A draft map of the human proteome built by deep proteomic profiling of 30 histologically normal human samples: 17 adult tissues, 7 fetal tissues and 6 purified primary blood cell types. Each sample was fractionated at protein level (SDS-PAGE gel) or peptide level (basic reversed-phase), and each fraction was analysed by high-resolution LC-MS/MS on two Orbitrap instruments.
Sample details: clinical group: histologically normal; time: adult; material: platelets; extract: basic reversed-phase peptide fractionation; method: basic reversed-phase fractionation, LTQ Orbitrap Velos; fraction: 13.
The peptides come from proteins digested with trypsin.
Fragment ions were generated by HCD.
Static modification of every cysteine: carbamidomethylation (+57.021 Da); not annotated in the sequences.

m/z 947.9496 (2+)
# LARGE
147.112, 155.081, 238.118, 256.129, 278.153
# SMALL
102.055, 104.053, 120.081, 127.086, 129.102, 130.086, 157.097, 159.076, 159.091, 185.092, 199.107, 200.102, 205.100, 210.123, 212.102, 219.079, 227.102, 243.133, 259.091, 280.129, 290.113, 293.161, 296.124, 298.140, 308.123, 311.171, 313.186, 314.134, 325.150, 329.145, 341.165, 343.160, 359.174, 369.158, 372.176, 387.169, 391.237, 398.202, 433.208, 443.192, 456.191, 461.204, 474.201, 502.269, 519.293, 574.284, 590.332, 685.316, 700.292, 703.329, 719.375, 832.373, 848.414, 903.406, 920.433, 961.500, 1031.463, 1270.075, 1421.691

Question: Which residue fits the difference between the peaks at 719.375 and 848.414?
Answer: Measured gap 129.039 versus residue mass 129.043: a match to glutamate (E).

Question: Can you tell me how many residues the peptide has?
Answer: Peptide length = 17 residues.

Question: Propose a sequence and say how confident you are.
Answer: PGTMSPESFLEEAQIMK (prob. 99%)

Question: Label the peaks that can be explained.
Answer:
102.055 E immonium
104.053 M immonium
120.081 F immonium
127.086 a2
129.102 y1-H2O
130.086 y1-NH3
147.112 y1
155.081 b2
157.097 internal SP-CO
159.076 internal GT
185.092 internal SP
199.107 internal PE-CO
200.102 internal AQ
219.079 internal MS
227.102 internal PE
238.118 b3-H2O
243.133 internal LE
256.129 b3
259.091 internal EE
278.153 y2
296.124 internal SPE-H2O
313.186 internal AQI
314.134 internal SPE
329.145 internal EAQ
359.174 a4
369.158 b4-H2O
372.176 internal LEE
387.169 b4
391.237 y3
456.191 b5-H2O
461.204 internal PESF
474.201 b5
502.269 y4-NH3
519.293 y4
574.284 internal PESFL
590.332 y5
700.292 b7
703.329 internal PESFLE
719.375 y6
848.414 y7
961.500 y8
1421.691 y12